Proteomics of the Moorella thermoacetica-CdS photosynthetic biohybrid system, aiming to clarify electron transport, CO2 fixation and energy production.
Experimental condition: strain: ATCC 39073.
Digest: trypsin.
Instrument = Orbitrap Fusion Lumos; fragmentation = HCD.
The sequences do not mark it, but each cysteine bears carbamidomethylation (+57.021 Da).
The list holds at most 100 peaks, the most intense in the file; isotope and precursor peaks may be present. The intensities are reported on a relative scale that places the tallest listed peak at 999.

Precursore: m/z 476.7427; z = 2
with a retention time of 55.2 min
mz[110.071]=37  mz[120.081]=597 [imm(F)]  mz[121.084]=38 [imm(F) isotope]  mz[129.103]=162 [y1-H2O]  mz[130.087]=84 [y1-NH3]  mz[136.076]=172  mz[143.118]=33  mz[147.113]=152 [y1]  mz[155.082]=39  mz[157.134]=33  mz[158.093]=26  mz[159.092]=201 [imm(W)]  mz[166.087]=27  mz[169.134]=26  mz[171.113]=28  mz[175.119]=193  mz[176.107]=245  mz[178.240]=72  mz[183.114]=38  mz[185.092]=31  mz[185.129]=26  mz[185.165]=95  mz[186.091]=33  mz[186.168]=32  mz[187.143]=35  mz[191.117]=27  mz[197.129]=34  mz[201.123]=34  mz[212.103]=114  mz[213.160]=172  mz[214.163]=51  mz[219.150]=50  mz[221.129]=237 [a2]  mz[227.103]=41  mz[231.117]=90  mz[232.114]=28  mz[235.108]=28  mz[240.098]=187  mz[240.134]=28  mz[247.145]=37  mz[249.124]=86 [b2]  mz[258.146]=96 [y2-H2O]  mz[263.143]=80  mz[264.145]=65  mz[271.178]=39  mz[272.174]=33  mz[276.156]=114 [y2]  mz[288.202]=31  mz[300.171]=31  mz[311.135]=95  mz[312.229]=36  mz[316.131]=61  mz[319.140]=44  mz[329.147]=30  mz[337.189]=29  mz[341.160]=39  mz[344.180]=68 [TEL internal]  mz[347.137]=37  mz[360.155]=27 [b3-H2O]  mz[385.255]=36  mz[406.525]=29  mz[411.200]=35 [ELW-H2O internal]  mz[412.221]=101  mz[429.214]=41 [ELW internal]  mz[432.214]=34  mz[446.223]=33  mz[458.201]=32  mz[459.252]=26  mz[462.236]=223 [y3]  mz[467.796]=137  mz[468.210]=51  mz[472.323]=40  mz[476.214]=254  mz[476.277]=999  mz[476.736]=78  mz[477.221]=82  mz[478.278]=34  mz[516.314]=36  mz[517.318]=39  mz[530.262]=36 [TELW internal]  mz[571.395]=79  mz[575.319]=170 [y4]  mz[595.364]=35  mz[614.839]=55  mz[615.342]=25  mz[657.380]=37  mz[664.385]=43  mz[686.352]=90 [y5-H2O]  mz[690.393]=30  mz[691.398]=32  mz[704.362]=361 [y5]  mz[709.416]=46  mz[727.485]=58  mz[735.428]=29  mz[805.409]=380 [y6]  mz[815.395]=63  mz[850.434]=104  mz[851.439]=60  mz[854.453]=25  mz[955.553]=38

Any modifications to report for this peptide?
Nope.

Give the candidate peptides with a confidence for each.
FTELWEK (99%)

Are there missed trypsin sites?
Zero.

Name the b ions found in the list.
b2.

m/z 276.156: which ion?
That peak, m/z 276.156, is y2: the last 2 residues (EK), charge 1+.